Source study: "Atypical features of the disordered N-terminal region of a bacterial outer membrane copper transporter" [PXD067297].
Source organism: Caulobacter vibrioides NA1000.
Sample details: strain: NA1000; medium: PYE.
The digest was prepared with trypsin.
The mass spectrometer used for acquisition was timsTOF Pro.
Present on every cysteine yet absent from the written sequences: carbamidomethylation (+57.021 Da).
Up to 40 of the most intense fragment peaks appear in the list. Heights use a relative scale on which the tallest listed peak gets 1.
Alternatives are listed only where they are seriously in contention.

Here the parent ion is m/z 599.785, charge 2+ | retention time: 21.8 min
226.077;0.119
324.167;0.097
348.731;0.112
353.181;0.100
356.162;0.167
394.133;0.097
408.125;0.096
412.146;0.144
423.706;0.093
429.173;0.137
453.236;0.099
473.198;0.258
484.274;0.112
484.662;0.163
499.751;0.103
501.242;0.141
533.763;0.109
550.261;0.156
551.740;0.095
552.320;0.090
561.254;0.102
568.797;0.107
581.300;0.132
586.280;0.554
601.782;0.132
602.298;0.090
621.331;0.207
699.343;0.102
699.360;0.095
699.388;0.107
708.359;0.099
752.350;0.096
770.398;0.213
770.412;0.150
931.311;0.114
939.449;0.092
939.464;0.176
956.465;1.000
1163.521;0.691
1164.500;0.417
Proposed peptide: NQGEAILHSTE - 0.99
Modified residues: none; Chemical formula: C49H79N15O20; Intensity explained: 38%; Bond coverage: 5 of 10; Taxon: Caulobacter vibrioides; Termini: one end was not made by the enzyme; Residues whose order the peaks leave open: N1-Q2, G3-E4, H8-E11
Identified fragments: 473.198 [y4]; 586.280 [y5 +L]; 699.360 [y6 +I]; 770.398 [y7 +A]; 956.465 [y9 +GE]; 429.173 [b4]; 533.763 [y10-H2O²⁺]; 412.146 [b4-NH3]; 708.359 [b7-H2O]; 423.706 [b8-NH3²⁺]